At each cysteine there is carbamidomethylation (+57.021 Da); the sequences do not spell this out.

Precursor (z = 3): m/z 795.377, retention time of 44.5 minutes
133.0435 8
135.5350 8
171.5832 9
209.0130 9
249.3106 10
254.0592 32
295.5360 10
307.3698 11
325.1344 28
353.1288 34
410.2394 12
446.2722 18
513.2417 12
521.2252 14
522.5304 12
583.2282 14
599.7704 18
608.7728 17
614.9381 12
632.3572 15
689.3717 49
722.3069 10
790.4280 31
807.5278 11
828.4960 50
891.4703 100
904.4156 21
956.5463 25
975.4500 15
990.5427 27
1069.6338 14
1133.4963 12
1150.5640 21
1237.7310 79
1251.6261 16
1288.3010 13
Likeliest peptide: LPSASDDFAAGTTCVTTGWGLTR
Posterior probability: 90%
Modifications: only the fixed ones | Theoretical neutral mass: 2383.1114 Da | Bond coverage: 10 of 22 | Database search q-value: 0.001 | Precursor neutral mass: 2383.109 Da | Specificity: one end was not made by the enzyme | Order not fixed by the main ion series: L1-A9, G11-T12, G20-R23
Fragment annotation: 446.27 (y4), 632.36 (y5), 689.37 (y6), 790.43 (y7), 891.47 (y8), 990.54 (y9), 1150.56 (y10), 1251.63 (y11), 904.42 (b9), 975.45 (b10), 1133.50 (b12), 133.04 (imm. C(cam))

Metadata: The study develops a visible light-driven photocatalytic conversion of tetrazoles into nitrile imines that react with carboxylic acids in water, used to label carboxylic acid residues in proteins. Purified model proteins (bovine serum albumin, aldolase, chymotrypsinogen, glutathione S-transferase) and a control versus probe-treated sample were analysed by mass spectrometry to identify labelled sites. For digestion, trypsin was used. Fragmentation type: HCD.